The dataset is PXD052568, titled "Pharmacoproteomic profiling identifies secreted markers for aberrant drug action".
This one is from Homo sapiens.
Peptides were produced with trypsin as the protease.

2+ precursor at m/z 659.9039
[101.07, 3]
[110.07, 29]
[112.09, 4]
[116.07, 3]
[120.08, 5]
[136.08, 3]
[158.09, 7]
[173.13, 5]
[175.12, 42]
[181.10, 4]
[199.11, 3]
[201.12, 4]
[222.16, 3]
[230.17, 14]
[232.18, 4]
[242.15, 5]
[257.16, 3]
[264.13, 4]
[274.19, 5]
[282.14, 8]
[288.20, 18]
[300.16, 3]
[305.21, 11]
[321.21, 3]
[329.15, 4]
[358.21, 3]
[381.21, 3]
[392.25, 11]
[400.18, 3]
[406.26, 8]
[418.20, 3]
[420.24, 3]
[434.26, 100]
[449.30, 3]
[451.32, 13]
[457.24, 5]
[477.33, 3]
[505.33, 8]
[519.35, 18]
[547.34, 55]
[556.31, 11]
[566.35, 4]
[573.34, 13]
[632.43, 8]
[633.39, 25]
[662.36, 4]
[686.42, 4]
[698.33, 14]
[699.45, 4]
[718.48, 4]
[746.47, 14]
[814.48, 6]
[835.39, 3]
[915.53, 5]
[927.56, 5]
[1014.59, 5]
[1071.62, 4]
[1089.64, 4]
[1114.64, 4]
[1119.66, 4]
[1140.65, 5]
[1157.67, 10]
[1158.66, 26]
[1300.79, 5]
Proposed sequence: (+304.21)-SIQLPTTVR
Confidence: 0.99
Runners-up: none
Molecular formula: C52[13C]7H104N14[15N]2O17 | Species: Homo sapiens
Fragment matches:
mz,ion
175.12,y1+
633.39,b3+
746.47,b4+
573.34,y5+
392.25,b1+
305.21,tag ion
556.31,y5-NH3+
282.14,int. PTT-H2O
505.33,b2+
158.09,y1-NH3+
814.48,y7+
274.19,y2+
927.56,y8+
112.09,R-NH3 immonium
718.48,a4+
686.42,y6+
300.16,int. PTT
101.07,Q immonium
477.33,a2+
257.16,y2-NH3+
358.21,y3-NH3+